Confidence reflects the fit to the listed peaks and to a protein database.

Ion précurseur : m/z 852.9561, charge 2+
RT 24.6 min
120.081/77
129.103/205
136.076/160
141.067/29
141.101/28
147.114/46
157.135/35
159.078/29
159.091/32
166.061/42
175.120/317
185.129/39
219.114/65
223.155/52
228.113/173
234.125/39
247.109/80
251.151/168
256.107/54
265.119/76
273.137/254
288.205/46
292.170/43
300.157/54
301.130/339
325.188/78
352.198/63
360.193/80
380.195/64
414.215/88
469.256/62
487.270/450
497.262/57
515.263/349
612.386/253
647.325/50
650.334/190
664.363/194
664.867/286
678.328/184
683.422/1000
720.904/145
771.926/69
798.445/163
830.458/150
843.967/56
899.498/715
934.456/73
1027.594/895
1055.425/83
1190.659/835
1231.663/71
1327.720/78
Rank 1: YTLHYKTDAPLNIR, probability 99%
Modified residues: none
Formula: C78H121N21O22
Calculated monoisotopic mass: 1703.8995 Da
Intensity explained: 81%
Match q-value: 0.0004
Residues the ladder does not order: Y1-T2, P10-N12
Identified fragments:
120.081/77 "unassigned"
129.103/205 "unassigned"
136.076/160 "Y immonium"
141.067/29 "unassigned"
141.101/28 "unassigned"
147.114/46 "unassigned"
157.135/35 "unassigned"
159.078/29 "unassigned"
159.091/32 "unassigned"
166.061/42 "unassigned"
175.120/317 "y1"
185.129/39 "unassigned"
219.114/65 "unassigned"
223.155/52 "int LH-CO"
228.113/173 "unassigned"
234.125/39 "unassigned"
247.109/80 "b2-H2O"
251.151/168 "int LH"
256.107/54 "unassigned"
265.119/76 "b2"
273.137/254 "int HY-CO"
288.205/46 "y2"
292.170/43 "unassigned"
300.157/54 "unassigned"
301.130/339 "int HY"
325.188/78 "int PLN"
352.198/63 "int TLH"
360.193/80 "b3-H2O"
380.195/64 "unassigned"
414.215/88 "int LHY"
469.256/62 "unassigned"
487.270/450 "a4"
497.262/57 "unassigned"
515.263/349 "b4"
612.386/253 "y5"
647.325/50 "unassigned"
650.334/190 "a5"
664.363/194 "y11^2"
664.867/286 "y11^2+i"
678.328/184 "b5"
683.422/1000 "y6"
720.904/145 "y12^2"
771.926/69 "unassigned"
798.445/163 "y7"
830.458/150 "unassigned"
843.967/56 "unassigned"
899.498/715 "y8"
934.456/73 "unassigned"
1027.594/895 "y9"
1055.425/83 "unassigned"
1190.659/835 "y10"
1231.663/71 "unassigned"
1327.720/78 "y11"

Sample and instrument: The material is from Homo sapiens. Sample conditions: strain: HEK293T; material: mitochondrial lysate pull-down; treatment: bait: TRAP1 E115A/R402A (low ATPase). Protease used: trypsin. MS2 spectra: HCD, acquired on Q Exactive.